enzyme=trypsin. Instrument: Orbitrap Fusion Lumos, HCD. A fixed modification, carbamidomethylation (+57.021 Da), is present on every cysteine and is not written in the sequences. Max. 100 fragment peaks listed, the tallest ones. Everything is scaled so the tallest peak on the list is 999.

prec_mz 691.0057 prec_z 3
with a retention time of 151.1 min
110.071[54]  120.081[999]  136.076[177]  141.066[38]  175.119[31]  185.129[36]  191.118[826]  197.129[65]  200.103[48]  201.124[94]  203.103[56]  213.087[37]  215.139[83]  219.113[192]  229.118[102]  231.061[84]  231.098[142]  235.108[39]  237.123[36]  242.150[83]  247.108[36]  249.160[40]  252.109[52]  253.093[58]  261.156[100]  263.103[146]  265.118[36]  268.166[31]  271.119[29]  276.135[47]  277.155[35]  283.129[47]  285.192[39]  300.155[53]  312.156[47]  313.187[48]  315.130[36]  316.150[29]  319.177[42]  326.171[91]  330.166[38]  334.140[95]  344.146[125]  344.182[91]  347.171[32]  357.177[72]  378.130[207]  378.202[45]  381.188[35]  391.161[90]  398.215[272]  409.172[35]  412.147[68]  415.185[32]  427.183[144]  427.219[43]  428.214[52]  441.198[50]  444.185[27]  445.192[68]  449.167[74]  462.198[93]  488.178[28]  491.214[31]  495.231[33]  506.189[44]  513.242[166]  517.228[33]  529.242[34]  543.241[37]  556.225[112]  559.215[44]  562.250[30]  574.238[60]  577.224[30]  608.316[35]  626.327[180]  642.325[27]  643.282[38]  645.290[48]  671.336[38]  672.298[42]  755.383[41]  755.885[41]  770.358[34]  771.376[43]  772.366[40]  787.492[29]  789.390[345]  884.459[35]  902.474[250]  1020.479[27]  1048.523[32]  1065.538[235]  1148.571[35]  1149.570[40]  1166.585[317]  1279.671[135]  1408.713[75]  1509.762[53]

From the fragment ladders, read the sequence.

The precursor at m/z 691.0057 with charge 3+ has a neutral mass of 2069.995 Da.

The y ions, taken from the C-terminus, build up from water plus a proton (19.018):
y2 261.156: +242.138 = possibly E + L/I, or K + N
y3 398.215: +137.059 = H
y4 513.242: +115.027 = D
y5 626.327: +113.085 = L/I
y6 789.390: +163.063 = Y
y7 902.474: +113.084 = L/I
y8 1065.538: +163.064 = Y
y9 1166.585: +101.047 = T
y10 1279.671: +113.086 = L/I
y11 1408.713: +129.042 = E
y12 1509.762: +101.049 = T
MH+ exceeds the last y ion by 561.24, corresponding to residues left unassigned

Reading the b ions from the N-terminus, with a proton (1.007) as the start:
b2 219.113: +218.106 = possibly A + F
b3 334.140: +115.027 = D
b4 449.167: +115.027 = D
b5 562.250: +113.083 = L/I

From these steps alone: {218.106}DDLTELTYLYLDH{242.138}. L = Leu or Ile.

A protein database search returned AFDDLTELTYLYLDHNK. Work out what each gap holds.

AF accounts for the 218.106 gap (calc. 218.106).
NK accounts for the 242.138 gap (calc. 242.138).
Whole peptide: calculated 2069.995 Da, measured 2069.995.

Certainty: 99%
What each peak is:
110.071 H immonium
120.081 F immonium
136.076 Y immonium
191.118 a2
197.129 internal LT-H2O
201.124 internal DL-CO
203.103 internal TE-CO
213.087 internal TE-H2O
215.139 internal LT
219.113 b2
229.118 internal DL
231.061 internal DD
231.098 internal TE
235.108 internal FD-CO
237.123 internal TY-CO
247.108 internal TY-H2O
249.160 internal YL-CO
252.109 internal HN
253.093 internal DH
261.156 y2
263.103 internal FD
265.118 internal TY
277.155 internal YL
312.156 internal DLT-H2O
326.171 internal LTE-H2O
330.166 internal DLT
334.140 b3
344.146 internal DDL
344.182 internal LTE
378.130 internal FDD
378.202 internal LTY
381.188 y3-NH3
398.215 y3
445.192 internal DDLT
449.167 b4
491.214 internal FDDL
495.231 y4-H2O
513.242 y4
529.242 internal YLDH
562.250 b5
608.316 y5-H2O
626.327 y5
645.290 b6-H2O
755.383 y12++
755.885 y12++ M+1
771.376 y6-H2O
772.366 y6-NH3
789.390 y6
884.459 y7-H2O
902.474 y7
1065.538 y8
1148.571 y9-H2O
1149.570 y9-H2O M+1
1166.585 y9
1279.671 y10
1408.713 y11
1509.762 y12